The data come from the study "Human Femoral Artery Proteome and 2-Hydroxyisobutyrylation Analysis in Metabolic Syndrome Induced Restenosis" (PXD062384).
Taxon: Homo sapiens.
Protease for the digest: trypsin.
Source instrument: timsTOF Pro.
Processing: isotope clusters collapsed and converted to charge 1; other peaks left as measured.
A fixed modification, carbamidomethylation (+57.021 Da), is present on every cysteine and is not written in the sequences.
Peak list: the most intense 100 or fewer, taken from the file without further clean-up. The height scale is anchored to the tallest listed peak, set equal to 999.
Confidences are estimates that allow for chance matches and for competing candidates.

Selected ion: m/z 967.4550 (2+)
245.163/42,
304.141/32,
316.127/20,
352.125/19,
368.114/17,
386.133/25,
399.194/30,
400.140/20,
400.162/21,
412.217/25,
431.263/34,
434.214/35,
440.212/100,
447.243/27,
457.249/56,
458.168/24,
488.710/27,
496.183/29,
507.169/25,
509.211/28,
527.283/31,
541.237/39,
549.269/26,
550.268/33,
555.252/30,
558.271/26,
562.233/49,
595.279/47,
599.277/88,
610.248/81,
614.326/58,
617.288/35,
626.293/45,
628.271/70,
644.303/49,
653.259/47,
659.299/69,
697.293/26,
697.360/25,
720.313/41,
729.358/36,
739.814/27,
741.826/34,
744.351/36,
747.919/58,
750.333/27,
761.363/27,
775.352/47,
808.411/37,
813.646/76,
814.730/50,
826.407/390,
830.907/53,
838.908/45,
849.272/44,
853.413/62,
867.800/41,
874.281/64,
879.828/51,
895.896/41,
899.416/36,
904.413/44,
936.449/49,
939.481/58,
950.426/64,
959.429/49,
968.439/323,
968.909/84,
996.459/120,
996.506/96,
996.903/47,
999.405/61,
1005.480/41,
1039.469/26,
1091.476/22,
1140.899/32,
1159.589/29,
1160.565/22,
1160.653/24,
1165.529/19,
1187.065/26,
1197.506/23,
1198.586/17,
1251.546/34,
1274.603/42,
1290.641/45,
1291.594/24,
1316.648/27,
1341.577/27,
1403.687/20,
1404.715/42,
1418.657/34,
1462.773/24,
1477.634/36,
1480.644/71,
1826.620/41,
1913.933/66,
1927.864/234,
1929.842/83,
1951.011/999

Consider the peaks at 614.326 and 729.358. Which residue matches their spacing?
Here the gap is 115.032, a match for aspartate (D) with its residue mass of 115.027.

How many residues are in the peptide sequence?
Number of residues: 18.

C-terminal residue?
It is lysine (K).

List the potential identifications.
NSNSQLMYGLPDSSHVGK
Posterior probability: 0.99

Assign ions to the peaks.
y8 (826.41) | y10 (996.51) | y9 (939.48) | y6 (614.33) | b6 (644.30) | b7 (775.35) | y12 (1290.64) | b6-H2O (626.29) | y8-H2O (808.41) | b14-NH3 (1477.63) | y7 (729.36) | y11 (1159.59) | b4-NH3 (386.13) | b10-NH3 (1091.48) | y13 (1403.69) | b3 (316.13)

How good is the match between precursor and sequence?
Compared with the calculated m/z (967.4573), the error amounts to -2.3 ppm.